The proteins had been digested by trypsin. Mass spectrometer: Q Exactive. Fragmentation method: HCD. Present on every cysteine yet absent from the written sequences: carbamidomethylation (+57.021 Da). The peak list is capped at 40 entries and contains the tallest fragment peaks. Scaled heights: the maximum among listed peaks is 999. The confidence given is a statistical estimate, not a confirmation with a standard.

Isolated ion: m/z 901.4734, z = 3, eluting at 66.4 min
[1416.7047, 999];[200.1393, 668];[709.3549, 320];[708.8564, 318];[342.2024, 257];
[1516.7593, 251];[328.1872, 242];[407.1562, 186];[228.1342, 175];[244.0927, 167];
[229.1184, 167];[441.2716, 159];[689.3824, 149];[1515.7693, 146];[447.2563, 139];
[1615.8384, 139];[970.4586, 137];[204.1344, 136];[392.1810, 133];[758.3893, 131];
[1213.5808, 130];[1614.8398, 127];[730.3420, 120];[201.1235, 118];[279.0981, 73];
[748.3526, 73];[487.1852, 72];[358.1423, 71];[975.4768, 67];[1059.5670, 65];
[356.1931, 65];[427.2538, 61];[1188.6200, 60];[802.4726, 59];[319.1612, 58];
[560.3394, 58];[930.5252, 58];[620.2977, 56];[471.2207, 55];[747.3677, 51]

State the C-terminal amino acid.
Lysine (K).

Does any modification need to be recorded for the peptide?
No modification to report.

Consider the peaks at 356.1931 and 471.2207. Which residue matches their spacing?
The gap equals 115.0276 and corresponds to aspartate (D), which has a residue mass of 115.0269.

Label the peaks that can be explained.
y2 +GK	204.1344
y3 +D	319.1612
y4 +K	447.2563
y5 +I	560.3394
y6 +E	689.3824
y7 +I	802.4726
y8 +Q	930.5252
y9 +E	1059.5670
y10 +E	1188.6200
y12 +PM	1416.7047
y12^2	708.8564
y13 +V	1515.7693
y13^2	758.3893
y14 +V	1614.8398
b2 +NL	228.1342
b3 +Q	356.1931
b4 +D	471.2207
b6 +YI	747.3677
b8 +LD	975.4768
b6-17	730.3420
a2	200.1393
LD-28 internal	201.1235
LD internal	229.1184
QD internal	244.0927
DY internal	279.0981
DIV internal	328.1872
ILD internal	342.2024
PME internal	358.1423
DYI internal	392.1810
QDY internal	407.1562
DIVV internal	427.2538
LDIV internal	441.2716
PMEE internal	487.1852
y12^2+i	709.3549
y14+i	1615.8384

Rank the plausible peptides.
NLQDYILDIVVPMEEQIEIKDGK - firm, 99%

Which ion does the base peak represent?
m/z: 1416.7047 | Ion: y12 | Description: the last 12 residues (PMEEQIEIKDGK), charge 1+

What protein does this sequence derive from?
Transcription termination/antitermination protein NusG (nusG, A3DIY9, Acetivibrio thermocellus), residues 37 to 59.

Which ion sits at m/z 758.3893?
Peak at m/z 758.3893, assigned y13^2: the last 13 residues (VPMEEQIEIKDGK), charge 2+.